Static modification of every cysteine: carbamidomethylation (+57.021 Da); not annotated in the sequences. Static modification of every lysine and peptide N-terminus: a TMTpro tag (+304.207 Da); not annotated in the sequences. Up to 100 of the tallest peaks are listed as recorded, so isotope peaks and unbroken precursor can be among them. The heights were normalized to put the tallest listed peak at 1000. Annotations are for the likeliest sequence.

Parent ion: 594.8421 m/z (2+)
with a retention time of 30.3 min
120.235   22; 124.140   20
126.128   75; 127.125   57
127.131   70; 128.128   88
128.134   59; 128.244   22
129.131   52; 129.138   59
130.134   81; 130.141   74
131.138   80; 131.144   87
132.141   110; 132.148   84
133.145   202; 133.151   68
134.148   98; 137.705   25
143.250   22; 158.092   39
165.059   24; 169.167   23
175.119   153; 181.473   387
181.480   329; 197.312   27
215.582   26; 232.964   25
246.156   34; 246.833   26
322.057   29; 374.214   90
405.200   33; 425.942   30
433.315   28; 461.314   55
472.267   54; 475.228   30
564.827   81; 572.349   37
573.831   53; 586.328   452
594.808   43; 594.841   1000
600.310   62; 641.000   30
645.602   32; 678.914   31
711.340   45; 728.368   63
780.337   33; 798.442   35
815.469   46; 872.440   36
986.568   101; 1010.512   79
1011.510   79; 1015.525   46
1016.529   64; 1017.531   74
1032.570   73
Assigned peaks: 126.128 = tag reporter; 127.125 = tag reporter; 127.131 = tag reporter; 128.128 = tag reporter; 128.134 = tag reporter; 129.131 = tag reporter; 129.138 = tag reporter; 130.134 = tag reporter; 130.141 = tag reporter; 131.138 = tag reporter; 131.144 = tag reporter; 132.141 = tag reporter; 132.148 = tag reporter; 133.145 = tag reporter; 133.151 = tag reporter; 134.148 = tag reporter; 158.092 = y1-NH3; 175.119 = y1; 246.156 = y2; 374.214 = y3; 461.314 = b1; 472.267 = b5^2+; 572.349 = b2-NH3; 586.328 = precursor-NH3^2+; 594.841 = precursor^2+; 600.310 = y5; 711.340 = y6-NH3; 728.368 = y6; 798.442 = b4-NH3; 815.469 = b4
Shortlist: {"RQPEQAR": "strong, 95%"}
Precursor error: +0.1 ppm; Intensity explained: 64%; Cleavages seen: 5 of 6; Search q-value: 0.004; Stretches of unproven order: P3-E4

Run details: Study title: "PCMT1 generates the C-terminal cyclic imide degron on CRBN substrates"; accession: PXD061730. Species listed for the study: Homo sapiens and Mus musculus. Recorded for this sample: run type: fraction series; material: hippocampus; tmt channels: wild type and Crbn knockout mice (4 each); fraction: 14. Peptides were generated by digestion with trypsin. Instrument: Orbitrap Eclipse, HCD.